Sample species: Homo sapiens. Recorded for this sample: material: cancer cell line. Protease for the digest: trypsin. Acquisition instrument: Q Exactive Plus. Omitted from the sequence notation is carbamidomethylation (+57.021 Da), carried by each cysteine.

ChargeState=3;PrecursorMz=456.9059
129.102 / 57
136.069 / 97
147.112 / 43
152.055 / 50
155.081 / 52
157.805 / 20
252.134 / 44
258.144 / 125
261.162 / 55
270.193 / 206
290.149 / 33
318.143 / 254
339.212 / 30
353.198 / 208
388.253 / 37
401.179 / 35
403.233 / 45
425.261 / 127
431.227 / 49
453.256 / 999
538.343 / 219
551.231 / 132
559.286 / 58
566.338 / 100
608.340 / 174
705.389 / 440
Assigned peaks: 147.112: y1 | 388.253: y3 | 608.340: y5 | 705.389: y6 | 353.198: y6(2+) | 270.193: b2 | 551.231: b4 | 129.102: y1-H2O | 258.144: y2-NH3 | 339.212: b3-H3PO4 | 453.256: b4-H3PO4 | 566.338: b5-H3PO4 | 155.081: int. PG | 318.143: int. PGY | 431.227: int. LPGY | 559.286: int. PGYLQ
Sequences that fit:
  RLS[Phospho]NLPGYLQK - 99%
Modified residues: phosphorylation on S3
Theoretical neutral mass: 1367.6963 Da
Error: -0.3 ppm
Protein: Metastasis-associated in colon cancer protein 1 (MACC1, Q6ZN28)
Position in protein: 513-523
Neutral mass: 1367.696 Da